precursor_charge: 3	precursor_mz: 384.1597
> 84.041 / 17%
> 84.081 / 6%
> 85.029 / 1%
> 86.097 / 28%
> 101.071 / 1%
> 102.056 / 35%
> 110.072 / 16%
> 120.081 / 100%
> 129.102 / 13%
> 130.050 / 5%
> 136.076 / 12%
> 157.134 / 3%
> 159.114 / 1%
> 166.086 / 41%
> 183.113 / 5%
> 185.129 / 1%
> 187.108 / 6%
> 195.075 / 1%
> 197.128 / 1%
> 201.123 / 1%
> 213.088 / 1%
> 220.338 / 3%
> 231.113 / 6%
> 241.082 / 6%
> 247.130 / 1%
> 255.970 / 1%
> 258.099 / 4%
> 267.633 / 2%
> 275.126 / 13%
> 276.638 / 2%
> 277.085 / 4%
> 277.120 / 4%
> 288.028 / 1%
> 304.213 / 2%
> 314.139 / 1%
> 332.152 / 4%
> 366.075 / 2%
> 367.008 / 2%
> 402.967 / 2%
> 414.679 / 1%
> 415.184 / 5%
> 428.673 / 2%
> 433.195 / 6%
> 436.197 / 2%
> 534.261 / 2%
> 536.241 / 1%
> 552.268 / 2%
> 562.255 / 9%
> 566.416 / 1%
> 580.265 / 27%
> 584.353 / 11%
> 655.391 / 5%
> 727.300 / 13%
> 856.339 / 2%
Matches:
#1 HHGTFM[Oxidation]EEF - 99%
Mods: oxidation on M6; Chemical formula: C51H67N13O16S; Bonds covered: 6 of 8; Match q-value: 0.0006; From protein: Ubiquitin conjugation factor E4 B (UBE4B, O95155)
Ion assignments: y1 166.086, b2 275.126, b4 433.195, b5 580.265, b6 727.300, b7 856.339, b7++ 428.673, y2-H2O 277.120, b3-H2O 314.139, b4-H2O 415.184, b5-H2O 562.255, a2 247.130, a5 552.268, int M[Oxidation]E 277.085, immonium E 102.056, immonium H 110.072, immonium F 120.081

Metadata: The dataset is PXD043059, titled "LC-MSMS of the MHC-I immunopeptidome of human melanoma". Sample: Homo sapiens. Recorded for this sample: extract: MHC class I immunoprecipitated peptides. A protease was not used on the sample before the peptides were measured. Mass spectrometer: orbitrap.